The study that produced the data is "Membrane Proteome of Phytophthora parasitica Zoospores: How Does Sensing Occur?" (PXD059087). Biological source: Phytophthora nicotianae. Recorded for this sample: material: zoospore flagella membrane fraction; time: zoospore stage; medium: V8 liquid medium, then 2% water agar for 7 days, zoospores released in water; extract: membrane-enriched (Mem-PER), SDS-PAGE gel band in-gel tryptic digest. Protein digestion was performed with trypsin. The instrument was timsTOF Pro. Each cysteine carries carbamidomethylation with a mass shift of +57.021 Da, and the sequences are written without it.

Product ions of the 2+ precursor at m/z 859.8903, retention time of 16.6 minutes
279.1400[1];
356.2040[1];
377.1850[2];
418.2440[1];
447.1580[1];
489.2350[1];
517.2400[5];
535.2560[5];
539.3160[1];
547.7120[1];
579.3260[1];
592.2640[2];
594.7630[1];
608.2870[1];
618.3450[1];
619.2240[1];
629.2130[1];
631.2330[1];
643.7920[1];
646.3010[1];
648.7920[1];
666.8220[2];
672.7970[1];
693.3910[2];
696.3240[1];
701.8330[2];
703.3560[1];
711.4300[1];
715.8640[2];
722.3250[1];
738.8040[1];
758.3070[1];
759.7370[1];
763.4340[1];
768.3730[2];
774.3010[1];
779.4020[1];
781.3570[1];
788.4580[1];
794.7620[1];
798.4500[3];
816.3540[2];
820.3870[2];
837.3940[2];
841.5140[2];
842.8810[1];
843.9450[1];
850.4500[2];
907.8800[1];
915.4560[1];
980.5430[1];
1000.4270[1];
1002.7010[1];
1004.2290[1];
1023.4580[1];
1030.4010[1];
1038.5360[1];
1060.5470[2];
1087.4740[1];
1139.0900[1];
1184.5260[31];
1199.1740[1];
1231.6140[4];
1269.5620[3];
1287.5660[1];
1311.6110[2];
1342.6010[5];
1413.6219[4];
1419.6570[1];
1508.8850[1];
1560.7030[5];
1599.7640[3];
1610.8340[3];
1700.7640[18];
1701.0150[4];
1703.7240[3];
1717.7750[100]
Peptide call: ASFAGTPSSSFSSSNRE
Certainty: probable
Could also be: none close
Mods: none
Elemental formula: C71H107N21O29
Calculated mass: 1717.7544 Da
Explained intensity: 22%
Bonds covered: 7 of 16
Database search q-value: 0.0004
Precursor neutral mass: 1717.766 Da
Specificity: one end was not made by the enzyme
Order not fixed by the main ion series: A1-S2, G5-T6, S9-S12, S13-E17
Marked peaks: 592.2640 y5; 1000.4270 y9; 1087.4740 y10; 1184.5260 y11; 1342.6010 y13; 1413.6219 y14; 1560.7030 y15; 377.1850 b4; 535.2560 b6; 517.2400 b6-H2O